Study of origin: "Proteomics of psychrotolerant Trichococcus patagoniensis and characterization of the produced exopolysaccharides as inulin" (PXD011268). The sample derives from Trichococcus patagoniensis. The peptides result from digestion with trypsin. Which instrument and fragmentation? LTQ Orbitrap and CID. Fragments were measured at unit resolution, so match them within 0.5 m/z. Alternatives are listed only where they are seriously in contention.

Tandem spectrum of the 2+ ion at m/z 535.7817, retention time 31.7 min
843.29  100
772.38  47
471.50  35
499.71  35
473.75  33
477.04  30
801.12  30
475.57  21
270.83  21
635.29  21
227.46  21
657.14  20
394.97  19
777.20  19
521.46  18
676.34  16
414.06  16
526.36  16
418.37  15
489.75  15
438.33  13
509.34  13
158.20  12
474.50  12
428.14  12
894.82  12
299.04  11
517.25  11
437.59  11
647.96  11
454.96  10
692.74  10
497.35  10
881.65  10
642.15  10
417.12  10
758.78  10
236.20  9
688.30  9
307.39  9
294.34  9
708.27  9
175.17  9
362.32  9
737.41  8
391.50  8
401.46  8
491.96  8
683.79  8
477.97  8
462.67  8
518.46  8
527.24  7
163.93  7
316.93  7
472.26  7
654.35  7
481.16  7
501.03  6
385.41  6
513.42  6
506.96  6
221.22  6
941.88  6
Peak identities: b4 299.04, y3 394.97, b5 414.06, y8^2+ 471.50, y5 657.14, b7 676.34, y6 772.38, b8 777.20, y7 843.29
Best match: AGVADYVTFK [0.99]
Modifications: none
Elemental formula: C50H75N11O15
Theoretical neutral mass: 1069.5444 Da
Precursor mass error: +4.1 ppm
Cleavages seen: 6 of 9
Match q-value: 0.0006
Source protein: Putative N6-adenine-specific DNA methylase (C8U37_10954, A0A2T5IKE1)
Residues: 275-284
Organism: Trichococcus patagoniensis
Stretches of unproven order: A1-G2, Y6-V7, F9-K10